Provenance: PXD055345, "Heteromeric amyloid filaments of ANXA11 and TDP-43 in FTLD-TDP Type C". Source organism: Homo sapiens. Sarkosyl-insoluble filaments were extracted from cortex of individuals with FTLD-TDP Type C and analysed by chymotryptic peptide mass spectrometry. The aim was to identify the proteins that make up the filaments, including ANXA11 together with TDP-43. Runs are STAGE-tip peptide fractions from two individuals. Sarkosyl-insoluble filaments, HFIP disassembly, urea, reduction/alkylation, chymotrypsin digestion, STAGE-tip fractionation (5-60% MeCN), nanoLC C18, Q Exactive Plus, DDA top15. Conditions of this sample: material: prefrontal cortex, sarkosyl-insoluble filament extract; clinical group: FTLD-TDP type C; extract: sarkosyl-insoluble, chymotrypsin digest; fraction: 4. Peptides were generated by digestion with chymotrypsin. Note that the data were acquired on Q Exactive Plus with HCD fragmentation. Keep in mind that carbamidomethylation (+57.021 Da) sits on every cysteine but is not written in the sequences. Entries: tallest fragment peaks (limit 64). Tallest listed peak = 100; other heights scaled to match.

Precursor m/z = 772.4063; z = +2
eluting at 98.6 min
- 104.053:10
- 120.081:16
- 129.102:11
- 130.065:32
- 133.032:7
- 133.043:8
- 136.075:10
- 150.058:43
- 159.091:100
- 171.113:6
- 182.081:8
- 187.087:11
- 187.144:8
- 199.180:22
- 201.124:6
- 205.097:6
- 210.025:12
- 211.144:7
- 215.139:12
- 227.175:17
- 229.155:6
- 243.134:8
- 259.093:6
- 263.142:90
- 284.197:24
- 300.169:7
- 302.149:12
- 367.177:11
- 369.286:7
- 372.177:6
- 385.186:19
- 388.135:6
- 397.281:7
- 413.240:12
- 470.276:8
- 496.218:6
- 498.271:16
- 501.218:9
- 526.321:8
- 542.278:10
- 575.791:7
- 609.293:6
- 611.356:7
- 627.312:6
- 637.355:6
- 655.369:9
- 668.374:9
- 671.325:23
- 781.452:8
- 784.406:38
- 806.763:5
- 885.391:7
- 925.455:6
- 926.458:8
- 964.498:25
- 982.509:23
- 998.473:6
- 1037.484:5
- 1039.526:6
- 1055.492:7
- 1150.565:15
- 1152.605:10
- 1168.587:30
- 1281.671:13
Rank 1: IGIIEEEPTWIIM [very high]
Theoretical neutral mass: 1542.8004 Da | Precursor error: -1.5 ppm | Matched intensity: 65% | Bonds covered: 10 of 12 | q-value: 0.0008 | Protein match: Protein-tyrosine kinase 2-beta (PTK2B, Q14289) | Measured neutral mass: 1542.798 Da | Specificity: one end was not made by the enzyme | Order not shown by the fragments: I1-G2, P8-T9
Peak identities:
150.06  y1
263.14  y2
171.11  b2
284.20  b3
397.28  b4
526.32  b5
655.37  b6
784.41  b7
982.51  b9
1168.59  b10
1281.67  b11
637.36  b6-H2O
964.50  b9-H2O
369.29  a4
199.18  internal II-CO
215.14  internal IE-CO
227.18  internal II
243.13  internal IE
259.09  internal EE
300.17  internal WI
367.18  internal PTW-H2O
372.18  internal IEE
385.19  internal PTW
388.14  internal EEE
413.24  internal GIIE
498.27  internal PTWI
501.22  internal IEEE
611.36  internal PTWII
104.05  Imm-M
159.09  Imm-W